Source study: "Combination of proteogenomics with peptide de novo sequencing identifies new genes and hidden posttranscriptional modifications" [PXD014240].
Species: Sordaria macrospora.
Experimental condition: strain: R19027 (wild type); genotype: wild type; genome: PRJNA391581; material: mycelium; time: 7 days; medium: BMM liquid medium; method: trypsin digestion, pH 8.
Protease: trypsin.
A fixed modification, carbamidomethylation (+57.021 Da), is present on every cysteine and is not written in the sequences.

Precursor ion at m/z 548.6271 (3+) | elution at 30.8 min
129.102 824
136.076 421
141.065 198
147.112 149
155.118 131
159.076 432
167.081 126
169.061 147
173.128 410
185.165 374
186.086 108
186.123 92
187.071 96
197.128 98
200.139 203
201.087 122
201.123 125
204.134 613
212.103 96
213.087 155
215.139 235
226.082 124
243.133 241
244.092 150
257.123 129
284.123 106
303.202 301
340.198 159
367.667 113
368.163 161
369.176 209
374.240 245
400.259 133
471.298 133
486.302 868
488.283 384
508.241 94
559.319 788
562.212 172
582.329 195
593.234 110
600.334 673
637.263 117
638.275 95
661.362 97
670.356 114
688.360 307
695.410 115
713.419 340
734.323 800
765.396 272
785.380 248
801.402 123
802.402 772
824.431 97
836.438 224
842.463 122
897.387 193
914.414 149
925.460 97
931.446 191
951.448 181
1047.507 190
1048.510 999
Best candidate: AKTVAELENEANAVGK
Match confidence: near certain, 99%
Mods: none
Elemental formula: C69H118N20O26
Share of listed intensity explained: 44%
Bond coverage: 13 of 15
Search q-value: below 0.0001
Source protein: Alpha/beta hydrolase fold-3 domain-containing protein (SMACR_03885, A0A8S8ZKD8)
Protein positions: 523-538
Organism: Sordaria macrospora
Fragment annotation:
129.102 824 y1-H2O
136.076 421 none
141.065 198 none
147.112 149 y1
155.118 131 none
159.076 432 none
167.081 126 none
169.061 147 none
173.128 410 none
185.165 374 none
186.086 108 none
186.123 92 y2-H2O
187.071 96 none
197.128 98 none
200.139 203 b2
201.087 122 none
201.123 125 none
204.134 613 y2
212.103 96 none
213.087 155 none
215.139 235 none
226.082 124 none
243.133 241 none
244.092 150 none
257.123 129 int(ANA)
284.123 106 none
303.202 301 y3
340.198 159 none
367.667 113 none
368.163 161 none
369.176 209 none
374.240 245 y4
400.259 133 b4
471.298 133 b5
486.302 868 none
488.283 384 y5
508.241 94 none
559.319 788 y6
562.212 172 none
582.329 195 b6-H2O
593.234 110 none
600.334 673 b6
637.263 117 none
638.275 95 none
661.362 97 none
670.356 114 y7-H2O
688.360 307 y7
695.410 115 b7-H2O
713.419 340 b7
734.323 800 none
765.396 272 none
785.380 248 y8-NH3
801.402 123 none
802.402 772 y8
824.431 97 none
836.438 224 none
842.463 122 b8
897.387 193 none
914.414 149 y9-NH3
925.460 97 none
931.446 191 y9
951.448 181 none
1047.507 190 none
1048.510 999 none